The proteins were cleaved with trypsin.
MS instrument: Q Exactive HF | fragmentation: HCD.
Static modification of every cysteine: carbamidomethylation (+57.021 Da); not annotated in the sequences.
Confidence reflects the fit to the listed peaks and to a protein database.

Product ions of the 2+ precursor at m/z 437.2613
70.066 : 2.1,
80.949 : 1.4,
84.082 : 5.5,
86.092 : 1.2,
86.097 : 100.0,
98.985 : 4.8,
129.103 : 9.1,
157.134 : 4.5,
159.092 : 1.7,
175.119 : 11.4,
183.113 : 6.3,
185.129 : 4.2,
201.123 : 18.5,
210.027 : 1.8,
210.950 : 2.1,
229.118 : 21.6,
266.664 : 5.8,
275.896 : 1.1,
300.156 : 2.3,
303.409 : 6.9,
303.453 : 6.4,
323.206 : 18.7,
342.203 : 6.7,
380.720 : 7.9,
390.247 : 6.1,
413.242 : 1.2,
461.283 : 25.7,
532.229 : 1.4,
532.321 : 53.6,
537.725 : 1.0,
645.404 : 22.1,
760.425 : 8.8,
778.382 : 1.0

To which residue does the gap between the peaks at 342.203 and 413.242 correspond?
The separation is 71.039, consistent with alanine (A) at residue mass 71.037.

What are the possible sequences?
1. LDIAASKR, almost certain, 99%

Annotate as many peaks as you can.
ion	m/z
imm. K-NH3	84.082
imm. L/I	86.097
int(IA-CO)	157.134
y1	175.119
int(IA)	185.129
a2	201.123
b2	229.118
y5^2+	266.664
int(DIA)	300.156
y6^2+	323.206
b3	342.203
y7^2+	380.720
y3	390.247
b4	413.242
y4	461.283
y5	532.321
y6	645.404
y7	760.425

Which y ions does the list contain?
y1, y3, y4, y5, y6 and y7.